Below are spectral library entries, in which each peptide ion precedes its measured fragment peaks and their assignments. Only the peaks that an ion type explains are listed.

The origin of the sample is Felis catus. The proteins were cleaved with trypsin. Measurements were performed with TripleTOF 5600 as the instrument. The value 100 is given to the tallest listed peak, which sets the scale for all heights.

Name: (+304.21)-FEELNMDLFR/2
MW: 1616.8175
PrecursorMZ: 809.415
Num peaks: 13
175.117 14 y1
305.213 6 tag ion
435.276 22 y3
581.325 8 b2
710.354 7 b3
800.404 6 p-H2O(2+)
823.440 8 b4
908.461 8 y7
937.500 6 b5
1037.529 7 y8
1166.540 24 y9
1183.562 11 b7
1617.826 100 p
Match confidence: 99%

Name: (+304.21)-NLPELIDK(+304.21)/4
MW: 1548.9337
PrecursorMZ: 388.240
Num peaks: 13
305.214 48 tag ion
322.174 3 LPE-H2O internal
340.188 23 LPE internal
391.261 11 a1
419.256 100 b1
451.314 34 y1
453.269 3 LPEL internal
504.350 12 a2
532.343 20 b2
566.352 11 y2
730.437 3 a4
758.423 9 b4
792.512 2 y4
Match confidence: 98%

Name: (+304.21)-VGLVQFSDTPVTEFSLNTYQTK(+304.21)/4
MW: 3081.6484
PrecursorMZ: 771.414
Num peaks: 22
136.076 21 imm(Y)
203.103 5 TE-CO internal
217.082 6 DT internal
231.097 13 TE internal
235.107 6 FS internal
305.210 12 tag ion
376.287 5 a1
404.280 37 b1
451.315 28 y1
461.299 52 b2
546.388 19 a3
552.362 38 y2
574.386 100 b3
663.396 10 y3-NH3
673.451 46 b4
680.420 10 y3
801.507 52 b5
843.491 9 y4
944.527 7 y5
948.591 5 b6
1058.577 6 y6
1251.661 5 b9
Match confidence: 99%

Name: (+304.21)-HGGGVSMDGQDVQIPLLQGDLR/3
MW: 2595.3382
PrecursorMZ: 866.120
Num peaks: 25
175.118 12 y1
183.148 14 IP-CO internal
211.144 13 IP internal
244.093 5 QD internal
288.202 44 y2
301.114 9 DGQ internal
324.226 6 IPL internal
414.277 8 a1
416.144 5 DGQD internal
442.266 18 b1
588.315 5 y5
613.330 6 b4
684.411 7 a5
701.404 6 y6
712.396 10 b5
781.430 9 b6-H2O
799.451 5 b6
911.532 100 y8
912.479 7 b7-H2O
1024.616 13 y9
1045.496 13 b8
1102.531 5 b9
1152.670 11 y10
1345.614 31 b11
1444.688 5 b12
Match confidence: 99%

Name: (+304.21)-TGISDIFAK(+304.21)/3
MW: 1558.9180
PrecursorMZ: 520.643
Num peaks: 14
305.211 10 tag ion
406.252 9 b1
445.268 7 b2-H2O
451.317 55 y1
463.279 46 b2
522.354 34 y2
548.376 6 a3
576.363 14 b3
645.396 3 b4-H2O
663.400 5 b4
669.409 17 y3
760.422 3 b5-H2O
778.418 100 b5
891.499 16 b6
Match confidence: 99%